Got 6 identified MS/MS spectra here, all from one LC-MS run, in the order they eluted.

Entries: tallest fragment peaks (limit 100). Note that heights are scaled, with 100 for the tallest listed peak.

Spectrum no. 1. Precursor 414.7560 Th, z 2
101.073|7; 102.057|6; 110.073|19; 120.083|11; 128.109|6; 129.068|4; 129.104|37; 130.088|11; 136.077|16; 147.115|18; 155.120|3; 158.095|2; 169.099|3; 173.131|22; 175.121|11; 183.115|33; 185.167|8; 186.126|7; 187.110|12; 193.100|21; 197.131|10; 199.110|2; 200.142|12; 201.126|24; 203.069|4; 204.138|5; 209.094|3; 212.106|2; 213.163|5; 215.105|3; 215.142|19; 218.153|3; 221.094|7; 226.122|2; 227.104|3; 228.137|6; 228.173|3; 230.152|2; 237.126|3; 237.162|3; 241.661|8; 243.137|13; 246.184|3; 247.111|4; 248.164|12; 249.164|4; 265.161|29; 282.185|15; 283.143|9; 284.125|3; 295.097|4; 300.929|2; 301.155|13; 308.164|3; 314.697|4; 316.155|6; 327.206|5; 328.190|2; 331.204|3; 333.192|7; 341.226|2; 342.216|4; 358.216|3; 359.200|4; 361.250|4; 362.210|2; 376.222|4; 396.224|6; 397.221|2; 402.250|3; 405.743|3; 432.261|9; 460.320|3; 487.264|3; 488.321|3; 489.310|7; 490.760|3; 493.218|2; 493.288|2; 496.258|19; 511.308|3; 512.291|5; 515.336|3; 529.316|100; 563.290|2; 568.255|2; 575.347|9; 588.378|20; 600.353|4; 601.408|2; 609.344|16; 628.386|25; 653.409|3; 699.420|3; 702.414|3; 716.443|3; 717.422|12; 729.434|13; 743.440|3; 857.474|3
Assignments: y1 +R = 175.121, y4 +TGV = 432.261, y5 +P = 529.316, y5++ = 265.161, y6 +V = 628.386, y6++ = 314.697, y7 +T = 729.434, b2 +VT = 201.126, y1-NH3 = 158.095, y5-H2O = 511.308, y5-NH3 = 512.291, b2-H2O = 183.115, b3-H2O = 282.185, a2 = 173.131
ID: VTVPTGVR (secure)
Explained intensity: 35%
Protein: Redox-sensing transcriptional repressor Rex (rex, A0A9Q3SVQ9)

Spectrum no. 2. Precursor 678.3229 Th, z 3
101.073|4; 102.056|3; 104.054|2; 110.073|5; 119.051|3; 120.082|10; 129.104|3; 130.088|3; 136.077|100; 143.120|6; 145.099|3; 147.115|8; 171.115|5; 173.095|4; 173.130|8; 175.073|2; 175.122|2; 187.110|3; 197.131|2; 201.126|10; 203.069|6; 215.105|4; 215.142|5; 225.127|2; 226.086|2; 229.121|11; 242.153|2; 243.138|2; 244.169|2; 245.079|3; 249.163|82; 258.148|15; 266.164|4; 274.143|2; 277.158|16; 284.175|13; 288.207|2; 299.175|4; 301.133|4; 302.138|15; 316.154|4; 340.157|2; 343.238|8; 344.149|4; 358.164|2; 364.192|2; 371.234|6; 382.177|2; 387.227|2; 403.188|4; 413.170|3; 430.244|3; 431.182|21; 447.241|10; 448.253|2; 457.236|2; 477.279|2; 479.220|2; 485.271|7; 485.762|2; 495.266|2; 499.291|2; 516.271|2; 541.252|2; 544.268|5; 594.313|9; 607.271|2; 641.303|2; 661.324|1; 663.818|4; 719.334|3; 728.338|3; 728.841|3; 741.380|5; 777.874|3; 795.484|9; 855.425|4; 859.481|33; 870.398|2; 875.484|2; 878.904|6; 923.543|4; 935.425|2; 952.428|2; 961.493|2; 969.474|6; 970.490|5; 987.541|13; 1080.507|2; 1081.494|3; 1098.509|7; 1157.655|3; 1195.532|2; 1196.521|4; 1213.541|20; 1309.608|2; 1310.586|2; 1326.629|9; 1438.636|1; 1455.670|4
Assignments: y1 +K = 147.115, y2 +H = 284.175, y3 +Y = 447.241, y4 +F = 594.313, y5 +F = 741.380, y6 +N = 855.425, y7 +N = 969.474, y8 +E = 1098.509, y9 +D = 1213.541, y9++ = 607.271, y10 +I = 1326.629, y10++ = 663.818, y11 +E = 1455.670, y11++ = 728.338, y12++ +V = 777.874, y14++ +SD = 878.904, b2 +YL = 277.158, b3 +S = 364.192, b4 +D = 479.220, y1-H2O = 129.104, y1-NH3 = 130.088, y2-H2O = 266.164, y8-H2O = 1080.507, y8-NH3 = 1081.494, y8-NH3++ = 541.252, y9-H2O = 1195.532, y9-NH3 = 1196.521, y10-NH3 = 1309.608, y11-NH3 = 1438.636, y11-H2O++ = 719.334, y14-NH3++ = 870.398, a2 = 249.163, int. LS-CO = 173.130, int. SD-CO = 175.073, int. DV-CO = 187.110, int. LS = 201.126, int. SD = 203.069, int. DV = 215.105, int. EI-CO = 215.142, int. EI-H2O = 225.127, int. VE = 229.121, int. EI = 243.138, int. DE = 245.079, int. YH = 301.133, int. SDV = 302.138, int. LSD = 316.154, int. EID-H2O = 340.157, int. DVE = 344.149, int. EID = 358.164, int. SDVE = 431.182, int. DVEI = 457.236, E immonium = 102.056, H immonium = 110.073, F immonium = 120.082, Y immonium = 136.077, y11++ iso1 = 728.841
ID: YLSDVEIDENNFFYHK (secure)
Explained intensity: 72%
Protein: DNA ligase (ligA, A0ABM9UZ03)

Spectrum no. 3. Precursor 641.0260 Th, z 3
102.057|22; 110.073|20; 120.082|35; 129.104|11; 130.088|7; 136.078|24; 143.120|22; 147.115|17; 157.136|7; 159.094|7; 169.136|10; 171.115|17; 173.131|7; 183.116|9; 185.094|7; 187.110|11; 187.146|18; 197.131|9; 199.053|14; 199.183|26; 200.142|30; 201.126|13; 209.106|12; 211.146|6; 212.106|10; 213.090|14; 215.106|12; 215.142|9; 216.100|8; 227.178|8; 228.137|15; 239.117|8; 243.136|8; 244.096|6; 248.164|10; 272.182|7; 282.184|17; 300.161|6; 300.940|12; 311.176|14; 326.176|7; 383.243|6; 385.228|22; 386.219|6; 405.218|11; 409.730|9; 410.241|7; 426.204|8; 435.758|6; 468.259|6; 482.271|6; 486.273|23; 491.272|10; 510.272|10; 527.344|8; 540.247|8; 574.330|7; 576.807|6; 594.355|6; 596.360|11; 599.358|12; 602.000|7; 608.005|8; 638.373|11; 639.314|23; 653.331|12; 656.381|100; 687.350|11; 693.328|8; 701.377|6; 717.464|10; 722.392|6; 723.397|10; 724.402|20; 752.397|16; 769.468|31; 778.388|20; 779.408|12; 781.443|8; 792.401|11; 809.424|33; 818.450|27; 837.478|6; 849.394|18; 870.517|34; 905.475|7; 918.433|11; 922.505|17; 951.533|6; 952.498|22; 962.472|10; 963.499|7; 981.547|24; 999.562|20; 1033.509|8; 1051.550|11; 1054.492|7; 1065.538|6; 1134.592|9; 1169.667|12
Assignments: y1 +K = 147.115, y2 +T = 248.164, y4 +TH = 486.273, y5 +L = 599.358, y6 +G = 656.381, y7 +L = 769.468, y7++ = 385.228, y8 +T = 870.517, y8++ = 435.758, y9 +E = 999.562, y11 +GL = 1169.667, y17+++ = 608.005, b2 +VP = 197.131, b3 +N = 311.176, b4 +V = 410.241, b6 +DN = 639.314, b7 +I = 752.397, b8 +G = 809.424, b9 +L = 922.505, b10 +E = 1051.550, y1-H2O = 129.104, y1-NH3 = 130.088, y4-H2O = 468.259, y6-H2O = 638.373, y9-H2O = 981.547, y9-H2O++ = 491.272, b8-NH3 = 792.401, b9-NH3 = 905.475, b11-H2O = 1134.592, a2 = 169.136, a7 = 724.402, int. IG-CO = 143.120, int. IG = 171.115, int. VD-CO = 187.110, int. TL-CO = 187.146, int. NI-CO = 200.142, int. PN = 212.106, int. VD = 215.106, int. TL = 215.142, int. NI = 228.137, int. TH = 239.117, int. LE = 243.136, int. GLE = 300.161, int. PNVD = 426.204, int. PNVDN = 540.247, int. PNVDNI = 653.331, E immonium = 102.057, H immonium = 110.073
ID: VPNVDNIGLETLGLTHTK (probable); or PVNVDNIGLETLGLTHTK (outside chance)
Two adjacent residues could be the other way round.
Explained intensity: 59%
Protein: Similar to glutathione reductase (C122C_1050, A0ABM9V4M6)

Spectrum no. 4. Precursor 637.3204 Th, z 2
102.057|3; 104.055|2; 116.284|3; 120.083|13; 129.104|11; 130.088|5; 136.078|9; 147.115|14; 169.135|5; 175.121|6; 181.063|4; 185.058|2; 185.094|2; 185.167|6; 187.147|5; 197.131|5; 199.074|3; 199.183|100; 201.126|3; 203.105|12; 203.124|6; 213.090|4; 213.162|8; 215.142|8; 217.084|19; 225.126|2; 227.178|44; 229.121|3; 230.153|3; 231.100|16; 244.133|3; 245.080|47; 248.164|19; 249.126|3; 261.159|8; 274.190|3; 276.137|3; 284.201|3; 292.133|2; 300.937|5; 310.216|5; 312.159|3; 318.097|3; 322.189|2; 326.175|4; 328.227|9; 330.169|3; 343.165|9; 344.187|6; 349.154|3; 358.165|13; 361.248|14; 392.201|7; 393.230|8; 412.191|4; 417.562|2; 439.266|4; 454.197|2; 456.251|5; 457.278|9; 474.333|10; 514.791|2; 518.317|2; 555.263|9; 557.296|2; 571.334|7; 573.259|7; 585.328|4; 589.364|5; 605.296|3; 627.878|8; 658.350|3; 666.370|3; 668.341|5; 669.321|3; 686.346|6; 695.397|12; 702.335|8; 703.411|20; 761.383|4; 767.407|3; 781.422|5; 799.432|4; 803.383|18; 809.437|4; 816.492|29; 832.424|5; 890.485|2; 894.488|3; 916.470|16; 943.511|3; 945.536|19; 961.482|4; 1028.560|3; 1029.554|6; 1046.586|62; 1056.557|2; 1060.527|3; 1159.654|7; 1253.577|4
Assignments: y1 +K = 147.115, y2 +N = 261.159, y3 +M = 392.201, y4 +Y = 555.263, y5 +F = 702.335, y6 +T = 803.383, y7 +L = 916.470, y8 +I = 1029.554, b2 +DE = 245.080, b3 +I = 358.165, y1-H2O = 129.104, y1-NH3 = 130.088, y2-NH3 = 244.133, a2 = 217.084, a3 = 330.169, int. ILT-H2O = 310.216, int. ILT = 328.227, int. TFY = 412.191, E immonium = 102.057, M immonium = 104.055, F immonium = 120.083, Y immonium = 136.078
ID: DEILTFYMNK (secure)
Explained intensity: 27%

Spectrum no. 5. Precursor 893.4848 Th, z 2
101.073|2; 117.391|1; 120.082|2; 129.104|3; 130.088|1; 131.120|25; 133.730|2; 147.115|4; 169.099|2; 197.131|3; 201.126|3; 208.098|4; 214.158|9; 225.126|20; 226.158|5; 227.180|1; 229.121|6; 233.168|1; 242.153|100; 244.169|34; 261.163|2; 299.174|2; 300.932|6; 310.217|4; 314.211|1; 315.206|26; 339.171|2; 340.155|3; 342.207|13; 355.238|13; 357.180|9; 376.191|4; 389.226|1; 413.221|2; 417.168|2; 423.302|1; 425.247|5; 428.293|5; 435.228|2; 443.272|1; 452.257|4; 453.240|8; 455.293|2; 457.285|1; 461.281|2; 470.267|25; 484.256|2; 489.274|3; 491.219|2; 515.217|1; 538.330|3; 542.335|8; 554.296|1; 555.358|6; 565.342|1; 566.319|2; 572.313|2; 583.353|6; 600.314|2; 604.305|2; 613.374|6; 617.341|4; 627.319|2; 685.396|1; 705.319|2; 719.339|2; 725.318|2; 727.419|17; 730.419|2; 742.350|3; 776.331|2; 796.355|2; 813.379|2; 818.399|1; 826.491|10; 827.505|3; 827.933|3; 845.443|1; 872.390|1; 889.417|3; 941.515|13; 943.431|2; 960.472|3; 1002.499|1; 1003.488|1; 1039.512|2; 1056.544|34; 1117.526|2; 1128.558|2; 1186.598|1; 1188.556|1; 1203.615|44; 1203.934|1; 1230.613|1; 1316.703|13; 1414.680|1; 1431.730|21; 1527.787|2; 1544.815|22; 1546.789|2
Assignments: y1 +K = 147.115, y2 +P = 244.169, y3 +A = 315.206, y4 +I = 428.293, y5 +N = 542.335, y6 +A = 613.374, y7 +N = 727.419, y8 +V = 826.491, y9 +D = 941.515, y10 +D = 1056.544, y11 +F = 1203.615, y12 +L = 1316.703, y13 +D = 1431.730, y14 +L = 1544.815, b2 +LQ = 242.153, b3 +L = 355.238, b4 +D = 470.267, b5 +L = 583.353, b6 +F = 730.419, b7 +D = 845.443, b8 +D = 960.472, y1-H2O = 129.104, y1-NH3 = 130.088, y2-H2O = 226.158, y10-NH3 = 1039.512, y11-NH3 = 1186.598, y14-NH3 = 1527.787, y15-H2O++ = 827.933, b2-NH3 = 225.126, b4-H2O = 452.257, b4-NH3 = 453.240, b5-H2O = 565.342, b5-NH3 = 566.319, a2 = 214.158, a5 = 555.358, int. AP = 169.099, int. LD-CO = 201.126, int. LD = 229.121, int. LF-CO = 233.168, int. LF = 261.163, int. ANI = 299.174, int. LDL = 342.207, int. QLD = 357.180, int. DLF = 376.191, int. NANI = 413.221, int. LDLF = 489.274, int. DLFD = 491.219, Q immonium = 101.073, F immonium = 120.082
ID: LQLDLFDDVNANIAPK (secure)
Explained intensity: 81%

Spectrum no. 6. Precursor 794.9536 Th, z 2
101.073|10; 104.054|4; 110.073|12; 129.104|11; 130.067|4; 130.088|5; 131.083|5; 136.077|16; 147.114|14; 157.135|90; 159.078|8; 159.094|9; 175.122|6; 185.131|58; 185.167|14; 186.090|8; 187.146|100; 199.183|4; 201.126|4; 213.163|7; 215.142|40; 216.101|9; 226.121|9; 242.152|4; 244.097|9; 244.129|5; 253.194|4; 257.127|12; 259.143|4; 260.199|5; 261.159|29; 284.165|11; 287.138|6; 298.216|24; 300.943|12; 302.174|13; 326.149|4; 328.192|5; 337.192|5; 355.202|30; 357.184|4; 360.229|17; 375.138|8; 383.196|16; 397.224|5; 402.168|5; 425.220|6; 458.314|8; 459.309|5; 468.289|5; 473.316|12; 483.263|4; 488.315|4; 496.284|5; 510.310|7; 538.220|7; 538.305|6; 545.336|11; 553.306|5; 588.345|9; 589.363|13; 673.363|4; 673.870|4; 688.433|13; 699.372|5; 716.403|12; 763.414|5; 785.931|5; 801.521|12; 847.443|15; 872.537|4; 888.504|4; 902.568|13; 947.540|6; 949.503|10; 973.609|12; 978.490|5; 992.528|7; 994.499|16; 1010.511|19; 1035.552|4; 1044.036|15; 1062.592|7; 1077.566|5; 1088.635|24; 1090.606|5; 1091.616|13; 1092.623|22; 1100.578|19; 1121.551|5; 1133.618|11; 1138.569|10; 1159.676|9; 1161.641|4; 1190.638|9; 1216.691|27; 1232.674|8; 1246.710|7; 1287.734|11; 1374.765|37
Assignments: y1 +K = 147.114, y2 +L = 260.199, y4 +DL = 488.315, y5 +T = 589.363, y6 +V = 688.433, y7 +L = 801.521, y8 +T = 902.568, y9 +A = 973.609, y10 +D = 1088.635, y11 +A = 1159.676, y12 +G = 1216.691, y13 +A = 1287.734, y14 +S = 1374.765, b2 +TI = 215.142, b3 +S = 302.174, y1-H2O = 129.104, y1-NH3 = 130.088, b3-H2O = 284.165, b4-H2O = 355.202, b6-H2O = 483.263, a2 = 187.146, int. SAG = 216.101, int. GAD = 244.097, int. SAGA = 287.138
ID: TISAGADATLVTDLLK (secure)
Explained intensity: 36%
Probably mixed in: NAAVAATTGLIAIMDR [z=2] - y1 = 175.122, b2 = 186.090, b3 = 257.127, y8 = 888.504, y10 = 1090.606, y11 = 1161.641

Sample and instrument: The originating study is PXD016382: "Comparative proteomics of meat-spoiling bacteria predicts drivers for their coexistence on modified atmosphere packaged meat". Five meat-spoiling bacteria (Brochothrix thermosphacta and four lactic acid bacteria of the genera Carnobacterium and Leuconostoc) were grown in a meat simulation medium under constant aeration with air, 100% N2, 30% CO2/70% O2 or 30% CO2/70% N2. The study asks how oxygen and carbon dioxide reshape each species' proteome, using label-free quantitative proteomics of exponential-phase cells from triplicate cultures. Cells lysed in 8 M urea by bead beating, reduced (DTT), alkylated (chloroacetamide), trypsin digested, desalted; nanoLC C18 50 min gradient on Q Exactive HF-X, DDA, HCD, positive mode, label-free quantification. Sample details: material: bacterial cells; medium: meat simulation medium; time: exponential growth phase. Proteins were subjected to digestion with trypsin. How were the spectra acquired? On Q Exactive HF-X, using HCD.